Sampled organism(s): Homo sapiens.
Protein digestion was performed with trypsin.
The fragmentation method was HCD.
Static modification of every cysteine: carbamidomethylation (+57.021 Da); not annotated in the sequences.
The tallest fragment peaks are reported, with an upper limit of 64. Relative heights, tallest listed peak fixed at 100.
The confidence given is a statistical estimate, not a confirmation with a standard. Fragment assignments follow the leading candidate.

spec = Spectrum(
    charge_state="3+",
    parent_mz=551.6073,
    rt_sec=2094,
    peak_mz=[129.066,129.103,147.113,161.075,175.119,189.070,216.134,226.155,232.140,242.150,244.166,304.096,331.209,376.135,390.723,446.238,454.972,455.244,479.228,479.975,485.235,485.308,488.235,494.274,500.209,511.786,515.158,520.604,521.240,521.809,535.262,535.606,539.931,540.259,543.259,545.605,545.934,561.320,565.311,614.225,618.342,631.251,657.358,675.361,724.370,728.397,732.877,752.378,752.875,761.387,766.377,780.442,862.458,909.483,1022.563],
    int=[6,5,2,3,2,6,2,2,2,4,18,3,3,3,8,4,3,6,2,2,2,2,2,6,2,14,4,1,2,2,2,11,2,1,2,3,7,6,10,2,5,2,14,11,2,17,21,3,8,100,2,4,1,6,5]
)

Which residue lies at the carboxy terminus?
R (arginine).

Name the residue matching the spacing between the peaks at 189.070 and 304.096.
Peak-to-peak difference 115.026; matches aspartate (D), residue mass 115.027.

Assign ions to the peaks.
mz,ion
175.119,y1
232.140,y2
331.209,y3
494.274,y4
565.311,y5
780.442,y7
390.723,y7++
909.483,y8
455.244,y8++
1022.563,y9
511.786,y9++
561.320,y10++
618.342,y11++
675.361,y12++
732.877,y13++
761.387,y14++
189.070,b2
304.096,b3
631.251,b6
446.238,y8-H2O++
724.370,y13-NH3++
752.378,y14-H2O++
752.875,y14-NH3++
515.158,b5-NH3
614.225,b6-NH3
161.075,a2
545.605,precursor-H2O+++
545.934,precursor-NH3+++
216.134,int. SK

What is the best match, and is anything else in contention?
MGDNNVIESKAYVGR - 0.99

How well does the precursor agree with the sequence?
+0.8 ppm, based on a calculated m/z of 551.6069.